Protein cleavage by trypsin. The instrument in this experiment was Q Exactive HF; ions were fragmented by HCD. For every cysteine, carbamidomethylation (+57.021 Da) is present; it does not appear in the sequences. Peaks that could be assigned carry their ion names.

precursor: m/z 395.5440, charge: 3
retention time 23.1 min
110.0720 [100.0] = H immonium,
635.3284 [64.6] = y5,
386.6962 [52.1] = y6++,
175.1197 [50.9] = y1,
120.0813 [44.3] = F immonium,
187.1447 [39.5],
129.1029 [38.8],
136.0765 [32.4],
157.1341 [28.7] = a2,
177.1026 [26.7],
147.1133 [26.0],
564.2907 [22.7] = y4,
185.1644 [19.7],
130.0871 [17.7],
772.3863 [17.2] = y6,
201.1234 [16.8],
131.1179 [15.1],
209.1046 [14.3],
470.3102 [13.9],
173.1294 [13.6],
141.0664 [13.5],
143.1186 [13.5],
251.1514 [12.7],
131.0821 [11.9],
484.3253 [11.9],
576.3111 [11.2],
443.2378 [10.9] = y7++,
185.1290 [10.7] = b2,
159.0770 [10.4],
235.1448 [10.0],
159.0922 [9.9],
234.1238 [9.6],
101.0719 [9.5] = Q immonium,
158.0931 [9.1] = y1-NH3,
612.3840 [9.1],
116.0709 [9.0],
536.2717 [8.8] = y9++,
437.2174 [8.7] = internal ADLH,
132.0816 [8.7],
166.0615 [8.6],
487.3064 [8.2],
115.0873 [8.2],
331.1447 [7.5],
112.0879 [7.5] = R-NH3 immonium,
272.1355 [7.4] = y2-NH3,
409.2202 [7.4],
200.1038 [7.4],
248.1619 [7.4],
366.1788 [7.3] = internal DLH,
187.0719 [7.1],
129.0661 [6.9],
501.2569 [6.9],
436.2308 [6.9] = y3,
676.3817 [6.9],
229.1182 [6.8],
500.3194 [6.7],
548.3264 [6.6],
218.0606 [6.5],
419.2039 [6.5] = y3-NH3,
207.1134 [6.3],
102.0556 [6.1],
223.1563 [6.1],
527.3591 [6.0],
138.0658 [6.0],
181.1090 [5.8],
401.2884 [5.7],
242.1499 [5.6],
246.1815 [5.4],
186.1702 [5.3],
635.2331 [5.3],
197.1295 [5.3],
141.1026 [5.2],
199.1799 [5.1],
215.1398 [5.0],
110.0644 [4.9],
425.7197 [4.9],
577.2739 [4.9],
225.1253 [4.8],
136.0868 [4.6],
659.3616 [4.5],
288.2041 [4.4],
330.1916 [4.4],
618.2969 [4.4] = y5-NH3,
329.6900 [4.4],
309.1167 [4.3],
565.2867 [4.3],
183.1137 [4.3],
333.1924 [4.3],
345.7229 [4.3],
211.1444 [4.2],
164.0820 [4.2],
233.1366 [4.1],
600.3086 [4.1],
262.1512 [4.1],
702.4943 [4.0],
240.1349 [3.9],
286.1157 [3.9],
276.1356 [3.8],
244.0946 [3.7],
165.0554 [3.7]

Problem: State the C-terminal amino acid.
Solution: R, arginine.

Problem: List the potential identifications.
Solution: LADLHAQFNR - 0.99

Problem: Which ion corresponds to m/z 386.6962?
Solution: At m/z 386.6962 the ion is y6++, which denotes the last 6 residues (HAQFNR), charge 2+.

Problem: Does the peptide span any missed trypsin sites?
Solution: Missed sites: 0.